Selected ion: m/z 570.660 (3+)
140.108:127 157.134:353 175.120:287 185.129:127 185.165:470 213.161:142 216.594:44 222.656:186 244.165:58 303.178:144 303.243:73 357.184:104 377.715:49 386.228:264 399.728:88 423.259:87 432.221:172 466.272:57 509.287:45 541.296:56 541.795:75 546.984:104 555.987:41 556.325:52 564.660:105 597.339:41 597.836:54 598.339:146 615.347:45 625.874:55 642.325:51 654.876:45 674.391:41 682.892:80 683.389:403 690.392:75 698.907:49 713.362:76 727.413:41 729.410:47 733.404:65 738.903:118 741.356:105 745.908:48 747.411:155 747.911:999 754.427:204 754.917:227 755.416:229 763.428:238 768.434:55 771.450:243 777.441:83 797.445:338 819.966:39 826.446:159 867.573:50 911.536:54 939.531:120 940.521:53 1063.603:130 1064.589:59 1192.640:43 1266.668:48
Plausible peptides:
1. ALEENRLIPTELRR (confidence 99%)
PTMs: none
Theoretical neutral mass: 1708.9584 Da
Organism: Homo sapiens
Order not fixed by the main ion series: E4-R6, T10-E11, L12-R13
Fragment ions: 175.120 = y1+; 222.656 = y3++; 674.391 = y5+; 771.450 = y6+; 386.228 = y6++; 698.907 = y11++; 466.272 = y11+++; 763.428 = y12++; 509.287 = y12+++; 819.966 = y13++; 546.984 = y13+++; 185.129 = b2+; 713.362 = b6+; 357.184 = b6++; 826.446 = b7+; 939.531 = b8+; 1266.668 = b11+; 768.434 = b13++; 556.325 = y4-NH3+; 754.427 = y6-NH3+; 377.715 = y6-NH3++; 625.874 = y10-NH3++; 754.917 = y12-NH3++; 157.134 = a2+; 911.536 = a8+; 564.660 = prec-H2O+++; 597.339 = int. PTELR; 755.416 = y12-NH3++ isotope

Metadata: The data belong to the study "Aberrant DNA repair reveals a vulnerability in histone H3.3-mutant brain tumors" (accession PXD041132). The sample is from Homo sapiens. Digested with trypsin. Instrument and fragmentation method: Q Exactive HF, HCD.